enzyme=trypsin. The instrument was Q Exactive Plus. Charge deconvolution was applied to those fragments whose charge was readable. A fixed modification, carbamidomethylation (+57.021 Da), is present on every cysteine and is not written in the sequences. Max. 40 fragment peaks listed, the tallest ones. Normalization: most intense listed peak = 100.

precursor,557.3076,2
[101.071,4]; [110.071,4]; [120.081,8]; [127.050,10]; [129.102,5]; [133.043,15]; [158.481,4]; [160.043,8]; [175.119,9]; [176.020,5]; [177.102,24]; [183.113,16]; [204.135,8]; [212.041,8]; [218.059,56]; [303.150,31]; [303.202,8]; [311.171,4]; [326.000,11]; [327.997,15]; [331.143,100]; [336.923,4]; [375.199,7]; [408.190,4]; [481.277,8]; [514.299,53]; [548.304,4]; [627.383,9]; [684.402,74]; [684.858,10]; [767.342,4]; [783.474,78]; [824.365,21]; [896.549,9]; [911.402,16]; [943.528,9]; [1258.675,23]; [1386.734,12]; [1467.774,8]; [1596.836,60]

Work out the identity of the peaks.
- 204.135: y2 +GK
- 303.202: y3 +V
- 514.299: y5 +PN
- 627.383: y6 +L
- 684.402: y7 +G
- 783.474: y8 +V
- 896.549: y9 +I
- 218.059: b2 +CG
- 331.143: b3 +I
- 129.102: y1-H2O
- 133.043: a1
- 303.150: a3
- 548.304: p-H2O++
- 311.171: PNV internal

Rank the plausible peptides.
CGIVGLPNVGK
Est. probability: 0.99
Alternatives: none in contention

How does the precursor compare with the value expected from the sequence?
theoretical_mz=557.3079; error=-0.5 ppm.

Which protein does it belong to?
Ribosome-binding ATPase YchF (ychF, P0ABU3), residues 5 to 15.

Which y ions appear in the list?
y2, y3, y5, y6, y7, y8 and y9.

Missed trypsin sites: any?
No missed cleavages.